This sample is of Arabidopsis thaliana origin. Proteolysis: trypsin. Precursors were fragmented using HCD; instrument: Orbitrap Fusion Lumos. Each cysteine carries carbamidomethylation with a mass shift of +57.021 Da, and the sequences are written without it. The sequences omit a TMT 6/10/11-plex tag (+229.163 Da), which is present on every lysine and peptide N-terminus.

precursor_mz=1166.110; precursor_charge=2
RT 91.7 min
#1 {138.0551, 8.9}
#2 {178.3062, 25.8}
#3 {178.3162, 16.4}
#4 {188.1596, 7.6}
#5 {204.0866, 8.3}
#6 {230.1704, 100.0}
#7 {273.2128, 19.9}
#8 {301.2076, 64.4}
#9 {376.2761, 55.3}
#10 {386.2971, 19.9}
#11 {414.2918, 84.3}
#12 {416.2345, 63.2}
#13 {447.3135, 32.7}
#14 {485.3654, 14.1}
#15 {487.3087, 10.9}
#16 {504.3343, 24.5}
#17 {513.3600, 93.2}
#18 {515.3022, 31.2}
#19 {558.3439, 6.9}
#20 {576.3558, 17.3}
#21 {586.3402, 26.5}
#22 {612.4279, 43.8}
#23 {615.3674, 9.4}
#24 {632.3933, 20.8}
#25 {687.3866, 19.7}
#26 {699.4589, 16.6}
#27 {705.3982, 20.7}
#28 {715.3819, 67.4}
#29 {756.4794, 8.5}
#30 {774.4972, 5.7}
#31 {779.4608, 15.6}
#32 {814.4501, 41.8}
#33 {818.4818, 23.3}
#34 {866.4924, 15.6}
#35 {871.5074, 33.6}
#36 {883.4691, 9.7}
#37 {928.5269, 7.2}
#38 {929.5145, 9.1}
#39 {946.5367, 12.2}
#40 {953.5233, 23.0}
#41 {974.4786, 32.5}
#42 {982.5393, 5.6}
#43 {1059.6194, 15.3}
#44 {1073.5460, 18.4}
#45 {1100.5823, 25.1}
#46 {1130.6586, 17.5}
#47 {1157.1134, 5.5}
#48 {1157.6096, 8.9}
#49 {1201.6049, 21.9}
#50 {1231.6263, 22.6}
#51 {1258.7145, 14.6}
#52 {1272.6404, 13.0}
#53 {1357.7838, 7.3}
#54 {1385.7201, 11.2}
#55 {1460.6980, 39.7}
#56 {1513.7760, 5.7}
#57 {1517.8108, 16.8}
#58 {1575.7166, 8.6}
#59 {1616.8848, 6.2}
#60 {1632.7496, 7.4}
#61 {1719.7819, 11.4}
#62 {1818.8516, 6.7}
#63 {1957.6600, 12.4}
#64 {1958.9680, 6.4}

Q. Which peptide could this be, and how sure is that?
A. ALVVSGN[+0.9840]GGDMFSSFQQK (prob. 99%)

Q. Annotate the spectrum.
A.
| m/z | ion |
|---|---|
| 230.1704 | tag ion |
| 273.2128 | a1 |
| 301.2076 | b1 |
| 376.2761 | y1 |
| 386.2971 | a2 |
| 414.2918 | b2 |
| 485.3654 | a3 |
| 487.3087 | y2-NH3 |
| 504.3343 | y2 |
| 513.3600 | b3 |
| 612.4279 | b4 |
| 615.3674 | y3-NH3 |
| 632.3933 | y3 |
| 699.4589 | b5 |
| 756.4794 | b6 |
| 779.4608 | y4 |
| 866.4924 | y5 |
| 871.5074 | b7 |
| 928.5269 | b8 |
| 953.5233 | y6 |
| 1100.5823 | b10 |
| 1231.6263 | b11 |
| 1460.6980 | y11 |
| 1575.7166 | y12 |
| 1632.7496 | y13 |
| 1719.7819 | y14 |
| 1818.8516 | y15 |